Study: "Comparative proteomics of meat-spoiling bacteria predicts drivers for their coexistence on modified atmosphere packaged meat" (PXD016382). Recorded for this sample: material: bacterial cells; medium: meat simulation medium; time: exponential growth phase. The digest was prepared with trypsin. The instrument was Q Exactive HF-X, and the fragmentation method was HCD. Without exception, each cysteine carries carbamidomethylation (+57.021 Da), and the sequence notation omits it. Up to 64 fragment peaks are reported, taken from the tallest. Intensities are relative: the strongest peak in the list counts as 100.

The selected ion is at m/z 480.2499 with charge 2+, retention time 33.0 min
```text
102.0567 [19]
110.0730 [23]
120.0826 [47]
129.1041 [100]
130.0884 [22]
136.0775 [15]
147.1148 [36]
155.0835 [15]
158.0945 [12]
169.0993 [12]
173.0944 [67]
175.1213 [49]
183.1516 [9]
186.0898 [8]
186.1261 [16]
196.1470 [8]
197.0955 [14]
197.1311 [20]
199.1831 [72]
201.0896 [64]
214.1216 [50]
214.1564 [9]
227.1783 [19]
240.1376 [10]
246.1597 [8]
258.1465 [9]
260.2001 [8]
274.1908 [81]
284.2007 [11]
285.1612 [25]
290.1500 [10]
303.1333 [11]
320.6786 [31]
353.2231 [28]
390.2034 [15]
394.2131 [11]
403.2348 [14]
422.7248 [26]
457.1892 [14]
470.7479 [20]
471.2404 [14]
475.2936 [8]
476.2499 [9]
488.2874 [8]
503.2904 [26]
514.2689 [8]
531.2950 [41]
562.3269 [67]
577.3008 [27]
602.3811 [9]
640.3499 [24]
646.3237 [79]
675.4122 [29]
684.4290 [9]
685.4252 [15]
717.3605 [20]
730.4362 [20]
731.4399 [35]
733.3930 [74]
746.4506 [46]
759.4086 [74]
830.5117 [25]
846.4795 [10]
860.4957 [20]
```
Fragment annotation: 175.1213 = y1 +R, 290.1500 = y2 +D, 403.2348 = y3 +I, 531.2950 = y4 +Q, 646.3237 = y5 +D, 759.4086 = y6 +I, 201.0896 = b2 +AE, 158.0945 = y1-NH3, 514.2689 = y4-NH3, 173.0944 = a2, 471.2404 = precursor-H2O^2+, 102.0567 = immonium E
Candidate: AEIDQIDR (very strong)
Formula: C39H66N12O16
Monoisotopic mass: 958.4720 Da
Precursor mass error: +13.8 ppm
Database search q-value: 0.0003
From protein: Chorismate mutase (RAK27_03265, A0AAW9K2J4)
Location: 7-14
Neutral mass: 958.485 Da
Likely co-fragmented peptide: VNAISSGAIK, 2+, precursor 480.29. Ions: 147.1148 = y1, 214.1216 = b2, 260.2001 = y2, 285.1612 = b3, 475.2936 = y5, 562.3269 = y6, 675.4122 = y7, 746.4506 = y8, 860.4957 = y9